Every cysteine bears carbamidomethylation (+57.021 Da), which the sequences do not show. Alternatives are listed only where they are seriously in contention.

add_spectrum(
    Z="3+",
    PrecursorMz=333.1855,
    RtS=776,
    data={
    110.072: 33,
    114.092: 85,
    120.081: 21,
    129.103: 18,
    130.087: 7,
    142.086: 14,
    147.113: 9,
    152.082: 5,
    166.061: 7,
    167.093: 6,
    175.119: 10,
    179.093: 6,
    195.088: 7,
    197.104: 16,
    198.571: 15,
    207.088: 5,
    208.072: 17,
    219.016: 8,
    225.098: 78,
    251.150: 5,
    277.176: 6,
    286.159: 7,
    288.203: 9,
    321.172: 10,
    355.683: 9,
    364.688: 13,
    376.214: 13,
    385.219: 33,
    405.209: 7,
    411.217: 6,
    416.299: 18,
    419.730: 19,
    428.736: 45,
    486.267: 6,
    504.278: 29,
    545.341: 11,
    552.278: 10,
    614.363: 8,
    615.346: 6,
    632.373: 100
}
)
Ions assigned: 110.072 = H immonium, 114.092 = a1, 129.103 = y1-H2O, 130.087 = y1-NH3, 142.086 = b1, 147.113 = y1, 197.104 = int. SH-CO, 207.088 = int. SH-H2O, 225.098 = int. SH, 286.159 = y7^3+, 376.214 = y6-H2O^2+, 385.219 = y6^2+, 416.299 = y3, 419.730 = y7-H2O^2+, 428.736 = y7^2+, 486.267 = int. SELR, 545.341 = y4, 614.363 = y5-H2O, 615.346 = y5-NH3, 632.373 = y5
First choice: (+42.01)-VSHSELRK
ID confidence: high
Alternatives: none
Molecular formula: C42H72N14O14
Explained intensity: 72%
Backbone bonds with an ion: 6 of 7
Protein's organism: Homo sapiens
Precursor neutral mass: 996.535 Da

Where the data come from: Sample species: Homo sapiens. Experimental condition: strain: HEK293; material: cells; fraction: 06. Digested with trypsin. Fragmentation by HCD.